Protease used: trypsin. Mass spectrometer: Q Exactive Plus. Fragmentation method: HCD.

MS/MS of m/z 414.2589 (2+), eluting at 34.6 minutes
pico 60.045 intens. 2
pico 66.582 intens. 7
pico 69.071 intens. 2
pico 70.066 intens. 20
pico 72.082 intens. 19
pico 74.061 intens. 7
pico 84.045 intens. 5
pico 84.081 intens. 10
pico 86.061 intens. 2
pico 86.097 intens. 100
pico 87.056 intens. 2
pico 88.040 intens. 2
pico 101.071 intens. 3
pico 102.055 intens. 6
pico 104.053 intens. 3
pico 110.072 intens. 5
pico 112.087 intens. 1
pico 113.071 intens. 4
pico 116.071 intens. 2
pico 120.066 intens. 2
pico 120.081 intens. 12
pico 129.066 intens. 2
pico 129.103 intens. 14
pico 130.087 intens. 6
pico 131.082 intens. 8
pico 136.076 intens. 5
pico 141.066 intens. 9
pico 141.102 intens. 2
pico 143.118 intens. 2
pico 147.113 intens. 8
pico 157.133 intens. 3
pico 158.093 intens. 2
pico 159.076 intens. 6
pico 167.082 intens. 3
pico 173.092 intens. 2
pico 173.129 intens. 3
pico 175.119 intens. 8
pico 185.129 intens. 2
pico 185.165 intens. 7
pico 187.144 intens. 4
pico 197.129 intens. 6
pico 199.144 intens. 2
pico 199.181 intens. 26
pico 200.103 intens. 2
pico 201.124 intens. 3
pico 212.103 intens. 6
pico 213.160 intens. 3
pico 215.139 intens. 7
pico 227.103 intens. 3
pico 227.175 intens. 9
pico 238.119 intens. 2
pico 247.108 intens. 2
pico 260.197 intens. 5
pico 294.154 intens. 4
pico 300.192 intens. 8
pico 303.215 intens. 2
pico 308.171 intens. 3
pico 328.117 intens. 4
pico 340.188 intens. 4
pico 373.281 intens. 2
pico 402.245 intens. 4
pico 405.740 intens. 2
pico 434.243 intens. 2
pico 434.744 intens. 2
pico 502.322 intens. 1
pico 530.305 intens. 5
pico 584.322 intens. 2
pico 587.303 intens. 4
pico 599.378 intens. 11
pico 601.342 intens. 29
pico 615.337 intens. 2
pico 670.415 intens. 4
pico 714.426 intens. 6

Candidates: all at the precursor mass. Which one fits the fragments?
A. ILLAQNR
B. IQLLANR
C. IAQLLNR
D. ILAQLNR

D

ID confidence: very high
Interpreted peaks: 175.119 [y1] | 402.245 [y3] | 530.305 [y4] | 601.342 [y5] | 714.426 [y6] | 227.175 [b2] | 158.093 [y1-NH3] | 199.181 [a2] | 84.045 [imm Q-NH3] | 86.097 [imm L/I] | 87.056 [imm N] | 101.071 [imm Q] | 112.087 [imm R-NH3]
Likely co-fragmented peptide: GTAPELLK (2+), giving 147.113 [y1] | 159.076 [b2] | 260.197 [y2] | 373.281 [y3] | 502.322 [y4] | 599.378 [y5] | 670.415 [y6]